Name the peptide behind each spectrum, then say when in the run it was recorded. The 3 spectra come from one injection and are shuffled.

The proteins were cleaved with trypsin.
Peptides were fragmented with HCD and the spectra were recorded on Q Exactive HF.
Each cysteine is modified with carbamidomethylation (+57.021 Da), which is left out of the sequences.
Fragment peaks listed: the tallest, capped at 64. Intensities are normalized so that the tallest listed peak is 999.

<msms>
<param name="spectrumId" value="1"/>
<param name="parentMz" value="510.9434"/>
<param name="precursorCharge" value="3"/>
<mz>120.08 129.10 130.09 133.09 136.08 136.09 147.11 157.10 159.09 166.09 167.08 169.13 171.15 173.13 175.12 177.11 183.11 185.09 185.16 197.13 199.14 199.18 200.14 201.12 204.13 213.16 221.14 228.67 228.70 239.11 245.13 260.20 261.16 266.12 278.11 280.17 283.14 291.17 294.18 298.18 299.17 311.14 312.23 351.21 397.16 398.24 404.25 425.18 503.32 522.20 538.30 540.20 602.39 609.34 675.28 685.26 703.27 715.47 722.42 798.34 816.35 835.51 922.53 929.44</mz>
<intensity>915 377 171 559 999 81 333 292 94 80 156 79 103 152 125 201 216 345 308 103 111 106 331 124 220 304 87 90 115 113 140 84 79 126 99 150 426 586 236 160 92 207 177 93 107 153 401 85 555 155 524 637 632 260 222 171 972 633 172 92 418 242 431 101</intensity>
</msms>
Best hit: HTDADYILVVLSGK
Probability correct: 0.99
Fragment annotation: 129.10 y_1-H2O | 130.09 y_1-NH3 | 136.08 immonium Y | 147.11 y_1 | 171.15 int. VV-CO | 173.13 int. LS-CO | 183.11 int. LS-H2O | 185.16 int. LV-CO | 199.14 int. VV | 201.12 int. LS | 204.13 y_2 | 213.16 int. LV | 239.11 b_2 | 291.17 y_3 | 312.23 int. LVV | 404.25 y_4 | 503.32 y_5 | 522.20 b_5-H2O | 540.20 b_5 | 602.39 y_6 | 675.28 a_6 | 685.26 b_6-H2O | 703.27 b_6 | 715.47 y_7 | 798.34 b_7-H2O | 816.35 b_7 | 929.44 b_8
tR = 44.9 min

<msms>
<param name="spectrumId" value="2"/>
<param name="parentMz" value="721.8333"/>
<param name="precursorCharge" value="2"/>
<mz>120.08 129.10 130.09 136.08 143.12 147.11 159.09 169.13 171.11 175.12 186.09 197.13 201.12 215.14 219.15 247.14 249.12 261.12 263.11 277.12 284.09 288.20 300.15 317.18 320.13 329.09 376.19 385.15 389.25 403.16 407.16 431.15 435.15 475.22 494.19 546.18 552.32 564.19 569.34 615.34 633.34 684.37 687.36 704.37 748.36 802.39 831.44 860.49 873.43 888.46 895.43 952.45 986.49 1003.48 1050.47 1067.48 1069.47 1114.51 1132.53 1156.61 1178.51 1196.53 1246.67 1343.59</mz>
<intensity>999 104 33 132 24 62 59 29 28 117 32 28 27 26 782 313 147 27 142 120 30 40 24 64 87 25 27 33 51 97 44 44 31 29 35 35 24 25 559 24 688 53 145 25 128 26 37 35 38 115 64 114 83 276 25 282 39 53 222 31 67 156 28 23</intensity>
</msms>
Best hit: VFEN(deam)GFDPM(ox)TLR
Probability correct: 0.95
Fragment annotation: 120.08 immonium F | 175.12 y_1 | 197.13 int. TL-H2O | 215.14 int. TL | 219.15 a_2 | 247.14 b_2 | 249.12 int. FE-CO | 277.12 int. FE | 288.20 y_2 | 320.13 int. N(deam)GF | 376.19 b_3 | 389.25 y_3 | 435.15 int. N(deam)GFD | 569.34 y_5-CH4SO | 633.34 y_5 | 684.37 y_6-CH4SO | 748.36 y_6 | 831.44 y_7-CH4SO | 888.46 y_8-CH4SO | 895.43 y_7 | 952.45 y_8 | 1003.48 y_9-CH4SO | 1067.48 y_9 | 1132.53 y_10-CH4SO | 1178.51 y_10-H2O | 1196.53 y_10 | 1343.59 y_11
tR = 36.8 min

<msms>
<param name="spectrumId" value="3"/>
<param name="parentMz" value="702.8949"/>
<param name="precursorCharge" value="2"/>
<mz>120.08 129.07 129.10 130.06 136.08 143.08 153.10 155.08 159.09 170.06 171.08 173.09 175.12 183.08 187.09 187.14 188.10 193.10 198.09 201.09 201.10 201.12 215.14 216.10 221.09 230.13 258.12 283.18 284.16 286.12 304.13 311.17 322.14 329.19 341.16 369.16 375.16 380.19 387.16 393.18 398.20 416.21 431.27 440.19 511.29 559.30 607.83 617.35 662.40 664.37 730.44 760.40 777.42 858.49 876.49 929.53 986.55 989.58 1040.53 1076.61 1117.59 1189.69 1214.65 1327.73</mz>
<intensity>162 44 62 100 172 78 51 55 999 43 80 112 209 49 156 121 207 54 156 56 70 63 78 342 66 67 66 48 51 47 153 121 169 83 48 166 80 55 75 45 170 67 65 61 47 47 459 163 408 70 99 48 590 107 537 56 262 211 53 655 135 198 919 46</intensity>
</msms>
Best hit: NTLSLVN(deam)NFIIR
Probability correct: 0.98
Fragment annotation: 120.08 immonium F | 175.12 y_1 | 187.14 int. TL-CO | 188.10 a_2 | 198.09 b_2-H2O | 201.12 int. LS | 215.14 int. TL | 216.10 b_2 | 311.17 b_3-H2O | 329.19 b_3 | 398.20 b_4-H2O | 416.21 b_4 | 511.29 b_5-H2O | 662.40 y_5 | 760.40 y_6-NH3 | 777.42 y_6 | 876.49 y_7 | 989.58 y_8 | 1076.61 y_9 | 1117.59 b_10 | 1189.69 y_10
tR = 43.7 min